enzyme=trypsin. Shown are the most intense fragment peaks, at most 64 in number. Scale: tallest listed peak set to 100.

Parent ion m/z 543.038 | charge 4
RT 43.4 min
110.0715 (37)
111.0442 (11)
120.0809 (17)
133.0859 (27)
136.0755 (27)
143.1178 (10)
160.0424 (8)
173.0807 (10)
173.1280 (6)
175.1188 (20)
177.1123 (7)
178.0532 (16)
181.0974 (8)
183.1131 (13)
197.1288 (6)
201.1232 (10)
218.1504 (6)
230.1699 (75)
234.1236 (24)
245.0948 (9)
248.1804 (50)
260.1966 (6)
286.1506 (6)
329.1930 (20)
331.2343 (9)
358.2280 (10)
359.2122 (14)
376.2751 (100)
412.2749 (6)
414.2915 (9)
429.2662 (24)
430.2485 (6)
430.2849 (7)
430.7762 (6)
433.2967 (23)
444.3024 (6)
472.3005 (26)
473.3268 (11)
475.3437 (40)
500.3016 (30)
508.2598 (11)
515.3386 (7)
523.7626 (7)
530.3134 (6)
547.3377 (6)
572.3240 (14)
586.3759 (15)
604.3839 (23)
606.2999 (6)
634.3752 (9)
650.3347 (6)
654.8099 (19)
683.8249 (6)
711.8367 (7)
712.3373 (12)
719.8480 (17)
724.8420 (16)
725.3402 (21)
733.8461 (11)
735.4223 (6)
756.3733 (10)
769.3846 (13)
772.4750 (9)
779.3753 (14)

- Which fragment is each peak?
  y1 +K[TMT6plex]	376.28
y2 +V	475.34
y3 +E	604.38
b2 +[TMT6plex]-YD	508.26
b7++	523.76
b9++ +FD	654.81
b11++ +GT	733.85
y3-H2O	586.38
b11-H2O++	724.84
imm(H)	110.07
imm(F)	120.08
imm(Y)	136.08
tag ion	230.17
b11-H2O++ isotope	725.34

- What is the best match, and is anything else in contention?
  * [TMT6plex]-YDSTHGRFDGTVEVK[TMT6plex] (prob. 0.99)

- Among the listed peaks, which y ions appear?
  y1, y2 and y3.

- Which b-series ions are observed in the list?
  b2, b7, b9 and b11.